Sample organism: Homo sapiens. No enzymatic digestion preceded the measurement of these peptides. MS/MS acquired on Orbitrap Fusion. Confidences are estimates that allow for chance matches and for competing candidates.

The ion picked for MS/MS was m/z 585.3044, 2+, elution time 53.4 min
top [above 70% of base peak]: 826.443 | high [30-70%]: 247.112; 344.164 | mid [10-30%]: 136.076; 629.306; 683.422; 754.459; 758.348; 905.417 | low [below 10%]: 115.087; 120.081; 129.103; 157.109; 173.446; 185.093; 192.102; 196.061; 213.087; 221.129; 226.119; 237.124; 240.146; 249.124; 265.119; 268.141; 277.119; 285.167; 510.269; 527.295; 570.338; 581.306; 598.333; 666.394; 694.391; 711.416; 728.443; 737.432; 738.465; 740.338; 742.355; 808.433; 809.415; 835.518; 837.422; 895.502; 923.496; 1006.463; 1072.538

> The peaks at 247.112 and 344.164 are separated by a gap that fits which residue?
The residue mass of proline (P) is 97.053, which matches the gap of 97.052.

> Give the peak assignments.
y2 +PM 247.112; y3 +P 344.164; b2 +RQ 285.167; b4 +IE 527.295; b5 +A 598.333; b6 +L 711.416; b7 +D 826.443; b8 +P 923.496; b2-NH3 268.141; b4-NH3 510.269; b5-NH3 581.306; b6-NH3 694.391; b7-H2O 808.433; b7-NH3 809.415; a5 570.338; a6 683.422; a8 895.502; int DP-CO 185.093; int DP 213.087

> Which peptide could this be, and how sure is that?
{"RQIEALDPPM": "99%"}
Probably mixed in: YTFEGARYY, 2+, precursor 585.27. Ions: b2 265.119; y5 629.306; y6 758.348; y7 905.417; y8 1006.463